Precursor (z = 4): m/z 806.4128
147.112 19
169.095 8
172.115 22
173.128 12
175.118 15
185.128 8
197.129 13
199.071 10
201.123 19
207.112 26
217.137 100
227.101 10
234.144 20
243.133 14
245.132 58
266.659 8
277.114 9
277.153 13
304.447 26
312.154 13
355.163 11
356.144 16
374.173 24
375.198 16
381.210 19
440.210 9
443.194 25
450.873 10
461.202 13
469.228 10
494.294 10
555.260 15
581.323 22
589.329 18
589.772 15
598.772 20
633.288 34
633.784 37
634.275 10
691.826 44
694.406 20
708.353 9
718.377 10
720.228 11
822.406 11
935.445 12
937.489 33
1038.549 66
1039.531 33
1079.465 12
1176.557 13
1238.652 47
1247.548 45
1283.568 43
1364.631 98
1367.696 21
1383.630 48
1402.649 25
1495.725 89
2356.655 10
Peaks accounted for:
  147.112 y1 +K
  375.198 y3 +NN
  589.329 y5 +TI
  718.377 y6 +E
  1176.557 y10
  1402.649 y12 +PE
  555.260 b12^2
  598.772 b13^2 +S
  1283.568 b14 +S
  691.826 b15^2 +V
  1495.725 b16 +L
  589.772 b13-18^2
  633.288 b14-18^2
  1364.631 b15-18
  356.144 PEE internal
  469.228 LPEE internal
  633.784 b14-18^2+i
Rank 1: HYASHTGGAVGASSVLLVLPEELDTETINNK (90%)
PTMs: none; Calculated mass: 3221.6204 Da; Mass error: +0.5 ppm; Backbone bonds with an ion: 11 of 30; Source protein: Serine beta-lactamase-like protein LACTB, mitochondrial (LACTB, P83111); Residues the ladder does not order: H1-A12, L17-L19, P20-E21, E22-T25, T27-I28

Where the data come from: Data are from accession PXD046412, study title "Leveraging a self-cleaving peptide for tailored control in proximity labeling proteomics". Organism: Homo sapiens. The sample: material: cells; extract: streptavidin pull-down of biotinylated proteins. The digest was prepared with trypsin. The peptides were measured on Q Exactive HF. Charge deconvolution was applied to those fragments whose charge was readable.